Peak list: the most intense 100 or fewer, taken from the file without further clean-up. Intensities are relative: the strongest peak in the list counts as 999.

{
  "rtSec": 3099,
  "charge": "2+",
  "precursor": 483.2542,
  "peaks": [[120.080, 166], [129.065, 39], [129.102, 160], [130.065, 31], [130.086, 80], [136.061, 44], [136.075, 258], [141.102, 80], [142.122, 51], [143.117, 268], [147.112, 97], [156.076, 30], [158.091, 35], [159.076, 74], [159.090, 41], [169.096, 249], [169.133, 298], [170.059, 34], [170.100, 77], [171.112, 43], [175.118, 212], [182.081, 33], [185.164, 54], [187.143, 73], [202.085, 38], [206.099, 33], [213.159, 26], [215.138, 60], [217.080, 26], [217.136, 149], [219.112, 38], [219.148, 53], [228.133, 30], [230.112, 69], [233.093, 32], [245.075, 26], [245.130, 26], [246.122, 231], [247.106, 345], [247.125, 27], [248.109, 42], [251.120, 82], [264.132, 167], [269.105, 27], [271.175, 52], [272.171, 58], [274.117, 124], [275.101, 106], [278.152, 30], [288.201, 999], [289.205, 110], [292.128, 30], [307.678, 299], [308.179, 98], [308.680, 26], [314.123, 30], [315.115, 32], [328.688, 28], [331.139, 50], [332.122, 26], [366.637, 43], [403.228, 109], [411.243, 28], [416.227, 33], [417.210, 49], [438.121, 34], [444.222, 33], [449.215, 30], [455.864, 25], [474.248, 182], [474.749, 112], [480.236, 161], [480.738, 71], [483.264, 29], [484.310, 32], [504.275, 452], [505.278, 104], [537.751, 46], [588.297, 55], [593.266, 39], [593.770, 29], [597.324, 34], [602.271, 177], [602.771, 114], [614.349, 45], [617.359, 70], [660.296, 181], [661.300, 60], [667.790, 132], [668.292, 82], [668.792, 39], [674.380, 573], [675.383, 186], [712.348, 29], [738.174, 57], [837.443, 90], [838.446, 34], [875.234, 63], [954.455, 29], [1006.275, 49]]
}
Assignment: QYGITDLR (very high)
Modified residues: none; Monoisotopic mass: 964.4978 Da; Bond coverage: 7 of 7; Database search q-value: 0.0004; Observed mass: 964.494 Da
Labelled peaks: 288.201 -> y2, 674.380 -> y6, 504.275 -> y4, 143.117 -> int GI-CO, 136.075 -> Y immonium, 175.118 -> y1, 675.383 -> y6 iso1, 474.248 -> precursor-H2O++, 660.296 -> b6-H2O, 264.132 -> a2, 274.117 -> b2-H2O, 474.749 -> precursor-H2O++ iso1, 289.205 -> y2 iso1, 403.228 -> y3, 275.101 -> b2-NH3, 505.278 -> y4 iso1, 837.443 -> y7, 187.143 -> int IT-CO, 617.359 -> y5, 661.300 -> b6-H2O iso1, 215.138 -> int IT, 271.175 -> y2-NH3, 331.139 -> b3-H2O, 171.112 -> int GI, 158.091 -> y1-NH3, 838.446 -> y7 iso1, 444.222 -> b4-H2O, 292.128 -> b2, 328.688 -> y6-H2O++, 332.122 -> b3-NH3, 217.080 -> int TD

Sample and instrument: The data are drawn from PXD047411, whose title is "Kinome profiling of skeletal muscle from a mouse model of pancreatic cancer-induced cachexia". organism=Mus musculus. The digesting enzyme was trypsin. Which instrument and fragmentation? Q Exactive HF and HCD.